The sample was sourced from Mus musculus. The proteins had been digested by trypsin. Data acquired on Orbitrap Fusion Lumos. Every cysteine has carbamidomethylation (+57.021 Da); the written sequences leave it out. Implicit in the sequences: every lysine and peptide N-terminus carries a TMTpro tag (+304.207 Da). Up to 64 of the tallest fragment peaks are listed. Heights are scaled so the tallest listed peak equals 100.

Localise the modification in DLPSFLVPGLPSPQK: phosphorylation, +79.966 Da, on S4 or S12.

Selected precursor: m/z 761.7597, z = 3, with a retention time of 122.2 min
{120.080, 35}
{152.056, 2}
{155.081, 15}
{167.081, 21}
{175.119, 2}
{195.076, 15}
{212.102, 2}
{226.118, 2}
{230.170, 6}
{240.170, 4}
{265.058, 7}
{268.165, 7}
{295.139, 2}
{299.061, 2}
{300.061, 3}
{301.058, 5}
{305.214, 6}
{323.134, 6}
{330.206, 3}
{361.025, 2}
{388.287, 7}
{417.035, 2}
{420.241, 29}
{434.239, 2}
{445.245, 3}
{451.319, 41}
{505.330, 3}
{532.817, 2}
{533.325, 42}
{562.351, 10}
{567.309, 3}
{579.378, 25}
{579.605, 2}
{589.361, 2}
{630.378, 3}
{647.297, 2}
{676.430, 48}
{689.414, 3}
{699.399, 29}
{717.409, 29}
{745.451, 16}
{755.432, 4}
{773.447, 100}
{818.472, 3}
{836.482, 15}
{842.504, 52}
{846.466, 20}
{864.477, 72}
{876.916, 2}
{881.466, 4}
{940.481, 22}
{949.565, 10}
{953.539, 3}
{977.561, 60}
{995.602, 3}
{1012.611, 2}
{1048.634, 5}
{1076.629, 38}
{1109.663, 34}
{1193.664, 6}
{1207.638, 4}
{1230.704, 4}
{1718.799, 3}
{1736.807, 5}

What is seen for b5 at 864.477, b6 at 977.561 and b7 at 1076.629 fits S12 and does not fit S4. The modification is located at S12, i.e. DLPSFLVPGLPS(ph)PQK.

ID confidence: confident, 99%
Annotation:
imm(F)	120.08
internal PG	155.08
internal PQ	226.12
internal PS(ph)	265.06
internal PGL	268.17
cleaved tag	305.21
y3-NH3++	330.21
b1	420.24
internal LPSF	445.25
y1	451.32
a2	505.33
b2	533.33
y2-NH3	562.35
y2	579.38
b3	630.38
y3	676.43
a4	689.41
b4-H2O	699.40
b4	717.41
y4-H3PO4	745.45
a5	836.48
y5-H3PO4	842.50
b5-H2O	846.47
b5	864.48
y5	940.48
a6	949.57
b6	977.56
y7-H3PO4	1012.61
a7	1048.63
b7	1076.63
y8-H3PO4	1109.66
y8	1207.64
b9	1230.70